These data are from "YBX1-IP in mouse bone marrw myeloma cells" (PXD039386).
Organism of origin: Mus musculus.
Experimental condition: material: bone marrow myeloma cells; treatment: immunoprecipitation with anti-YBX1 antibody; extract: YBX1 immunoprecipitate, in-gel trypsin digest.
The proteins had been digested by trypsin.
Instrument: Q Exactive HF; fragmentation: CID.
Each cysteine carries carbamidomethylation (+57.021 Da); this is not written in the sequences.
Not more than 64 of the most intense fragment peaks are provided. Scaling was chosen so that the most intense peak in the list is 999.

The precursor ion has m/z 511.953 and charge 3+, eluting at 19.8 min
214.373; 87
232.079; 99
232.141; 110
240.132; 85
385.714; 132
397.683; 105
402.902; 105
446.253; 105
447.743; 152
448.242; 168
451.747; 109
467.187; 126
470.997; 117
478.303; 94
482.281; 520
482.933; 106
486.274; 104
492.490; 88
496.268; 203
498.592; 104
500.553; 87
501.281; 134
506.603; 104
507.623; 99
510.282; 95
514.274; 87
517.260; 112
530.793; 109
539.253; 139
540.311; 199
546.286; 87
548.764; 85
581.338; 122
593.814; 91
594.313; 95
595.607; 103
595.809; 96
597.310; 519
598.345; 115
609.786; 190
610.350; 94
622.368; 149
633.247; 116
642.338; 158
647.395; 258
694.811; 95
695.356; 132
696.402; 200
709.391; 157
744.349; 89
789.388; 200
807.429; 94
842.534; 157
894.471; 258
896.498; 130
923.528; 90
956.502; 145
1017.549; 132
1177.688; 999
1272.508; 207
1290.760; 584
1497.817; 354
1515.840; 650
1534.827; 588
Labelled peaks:
mz,ion
232.141,y2
482.281,y4
597.310,y5
894.471,y8
447.743,y8++
1177.688,y10
1290.760,y11
622.368,b5-H2O
807.429,b7-NH3
448.242,y8++ M+1
First choice: ENLVR[Dimethyl]PSLDHLGR
Probability correct: 0.85
Calculated mass: 1532.8423 Da
Share of listed intensity explained: 31%
From protein: SR-related and CTD-associated factor 8 (Scaf8, Q6DID3)
Residues: 1067-1079
Neutral mass: 1532.837 Da